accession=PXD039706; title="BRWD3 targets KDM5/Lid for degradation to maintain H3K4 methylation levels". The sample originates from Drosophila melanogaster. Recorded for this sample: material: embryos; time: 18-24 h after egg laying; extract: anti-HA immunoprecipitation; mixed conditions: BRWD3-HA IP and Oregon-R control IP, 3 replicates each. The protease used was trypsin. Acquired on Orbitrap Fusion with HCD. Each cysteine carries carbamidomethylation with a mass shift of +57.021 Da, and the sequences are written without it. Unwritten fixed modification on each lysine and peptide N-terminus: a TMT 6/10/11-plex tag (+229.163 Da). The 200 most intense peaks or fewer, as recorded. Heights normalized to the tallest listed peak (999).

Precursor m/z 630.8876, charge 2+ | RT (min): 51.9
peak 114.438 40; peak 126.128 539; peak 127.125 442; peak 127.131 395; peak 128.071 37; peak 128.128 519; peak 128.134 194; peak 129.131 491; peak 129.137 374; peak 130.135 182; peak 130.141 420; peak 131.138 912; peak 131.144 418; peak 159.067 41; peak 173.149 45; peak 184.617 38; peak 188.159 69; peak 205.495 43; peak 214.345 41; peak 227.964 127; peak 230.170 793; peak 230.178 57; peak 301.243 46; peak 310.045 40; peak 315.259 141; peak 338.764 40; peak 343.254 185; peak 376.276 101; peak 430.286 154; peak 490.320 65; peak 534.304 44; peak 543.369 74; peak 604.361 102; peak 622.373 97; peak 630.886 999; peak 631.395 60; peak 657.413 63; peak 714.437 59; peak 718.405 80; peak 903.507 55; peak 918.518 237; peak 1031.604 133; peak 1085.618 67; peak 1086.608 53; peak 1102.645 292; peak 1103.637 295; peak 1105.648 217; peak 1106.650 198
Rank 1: LSLNGGNK 0.99
Chemical formula: C49[13C]8H99N13[15N]2O16
Theoretical neutral mass: 1259.7603 Da
Precursor error: +0.3 ppm
Matched intensity: 79%
Bond coverage: 7 of 7
Order not fixed by the main ion series: none
Explained peaks: y_1 at 376.276, y_2 at 490.320, y_4 at 604.361, y_5 at 718.405, y_7 at 918.518, b_1 at 343.254, b_2 at 430.286, b_3 at 543.369, b_4 at 657.413, b_5 at 714.437, a_1 at 315.259, precursor-NH3(2+) at 622.373, precursor(2+) at 630.886, cleaved tag at 230.170, reporter at 126.128, reporter at 127.125, reporter at 127.131, reporter at 128.128, reporter at 128.134, reporter at 129.131, reporter at 129.137, reporter at 130.135, reporter at 130.141, reporter at 131.138, reporter at 131.144